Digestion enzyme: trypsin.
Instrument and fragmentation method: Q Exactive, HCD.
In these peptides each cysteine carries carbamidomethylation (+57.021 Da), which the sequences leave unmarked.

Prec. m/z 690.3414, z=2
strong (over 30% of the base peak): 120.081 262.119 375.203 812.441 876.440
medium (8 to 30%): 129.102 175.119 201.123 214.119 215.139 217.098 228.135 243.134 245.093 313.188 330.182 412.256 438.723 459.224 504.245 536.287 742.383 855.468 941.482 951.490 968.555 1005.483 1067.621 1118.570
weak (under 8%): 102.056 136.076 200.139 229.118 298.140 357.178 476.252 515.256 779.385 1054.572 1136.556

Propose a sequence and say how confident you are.
FNLEPGWTLM[+15.9949]R
Certainty: confident, 99%

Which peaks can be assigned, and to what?
102.056 (immonium E) | 120.081 (immonium F) | 175.119 (y1) | 200.139 (internal NL-CO) | 215.139 (internal TL) | 228.135 (internal NL) | 243.134 (internal LE) | 245.093 (b2-NH3) | 262.119 (b2) | 357.178 (internal NLE) | 375.203 (b3) | 438.723 (y7 2+) | 476.252 (a4) | 504.245 (b4) | 536.287 (y4) | 779.385 (y6) | 812.441 (y7-CH4SO) | 876.440 (y7) | 941.482 (y8-CH4SO) | 1005.483 (y8) | 1054.572 (y9-CH4SO) | 1118.570 (y9)